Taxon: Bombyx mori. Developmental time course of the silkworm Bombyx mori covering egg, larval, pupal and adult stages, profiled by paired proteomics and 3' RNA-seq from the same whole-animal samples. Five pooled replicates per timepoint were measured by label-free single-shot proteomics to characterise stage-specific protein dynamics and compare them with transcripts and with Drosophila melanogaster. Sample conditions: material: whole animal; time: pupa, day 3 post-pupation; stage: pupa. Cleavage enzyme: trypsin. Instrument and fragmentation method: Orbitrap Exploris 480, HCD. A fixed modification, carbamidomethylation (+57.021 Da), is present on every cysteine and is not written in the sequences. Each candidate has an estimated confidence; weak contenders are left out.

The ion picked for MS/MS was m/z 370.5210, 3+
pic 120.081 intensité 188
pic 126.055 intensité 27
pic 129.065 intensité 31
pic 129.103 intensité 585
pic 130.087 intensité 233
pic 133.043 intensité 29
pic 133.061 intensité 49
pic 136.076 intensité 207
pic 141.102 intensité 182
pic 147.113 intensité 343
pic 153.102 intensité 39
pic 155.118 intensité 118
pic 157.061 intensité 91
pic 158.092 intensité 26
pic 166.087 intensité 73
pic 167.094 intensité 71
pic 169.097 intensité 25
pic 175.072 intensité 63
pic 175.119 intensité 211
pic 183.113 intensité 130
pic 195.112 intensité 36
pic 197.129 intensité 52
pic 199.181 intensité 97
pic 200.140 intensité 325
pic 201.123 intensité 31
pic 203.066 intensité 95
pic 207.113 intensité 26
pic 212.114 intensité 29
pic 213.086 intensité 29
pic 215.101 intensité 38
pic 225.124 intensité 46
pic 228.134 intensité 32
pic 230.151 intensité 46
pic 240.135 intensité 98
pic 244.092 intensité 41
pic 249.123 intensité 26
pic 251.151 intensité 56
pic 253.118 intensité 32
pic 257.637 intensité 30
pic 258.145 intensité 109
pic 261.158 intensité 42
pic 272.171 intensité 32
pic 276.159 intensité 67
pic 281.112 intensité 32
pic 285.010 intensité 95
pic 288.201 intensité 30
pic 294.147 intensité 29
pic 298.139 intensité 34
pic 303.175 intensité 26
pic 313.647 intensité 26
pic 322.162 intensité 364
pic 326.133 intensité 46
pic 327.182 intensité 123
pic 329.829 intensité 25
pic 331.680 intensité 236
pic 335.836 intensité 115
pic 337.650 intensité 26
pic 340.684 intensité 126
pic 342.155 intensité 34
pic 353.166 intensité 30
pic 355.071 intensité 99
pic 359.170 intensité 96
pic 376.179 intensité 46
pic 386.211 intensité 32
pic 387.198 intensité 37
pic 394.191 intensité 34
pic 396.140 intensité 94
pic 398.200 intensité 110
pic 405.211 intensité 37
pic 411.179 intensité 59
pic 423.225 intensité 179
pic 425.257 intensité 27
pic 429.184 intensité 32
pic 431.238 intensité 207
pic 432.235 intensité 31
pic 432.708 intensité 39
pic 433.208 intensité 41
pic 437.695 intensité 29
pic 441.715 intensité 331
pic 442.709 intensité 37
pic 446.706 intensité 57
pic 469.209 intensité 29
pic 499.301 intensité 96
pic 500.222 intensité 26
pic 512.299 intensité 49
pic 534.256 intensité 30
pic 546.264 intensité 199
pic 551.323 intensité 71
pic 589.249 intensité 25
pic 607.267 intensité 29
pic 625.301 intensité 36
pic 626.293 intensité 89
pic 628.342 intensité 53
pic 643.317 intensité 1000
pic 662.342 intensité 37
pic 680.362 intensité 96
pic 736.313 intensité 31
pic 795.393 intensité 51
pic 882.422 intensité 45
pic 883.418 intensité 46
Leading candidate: NISDEKFEK - 99%
Mods: none; Theoretical neutral mass: 1108.5401 Da; Precursor mass error: +1.0 ppm; Matched intensity: 37%; Bonds covered: 7 of 8; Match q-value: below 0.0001
Matched peaks: 120.081 immonium F; 129.103 y1-H2O; 130.087 y1-NH3; 147.113 y1; 200.140 a2; 212.114 y3²⁺; 228.134 b2; 258.145 y2-H2O; 276.159 y2; 298.139 b3-NH3; 331.680 y5-H2O²⁺; 340.684 y5²⁺; 398.200 y6²⁺; 405.211 y3-H2O; 423.225 y3; 432.708 y7-H2O²⁺; 433.208 y7-NH3²⁺; 441.715 y7²⁺; 534.256 int. EKFE; 551.323 y4; 662.342 y5-H2O; 680.362 y5; 795.393 y6; 882.422 y7; 883.418 y7 isotope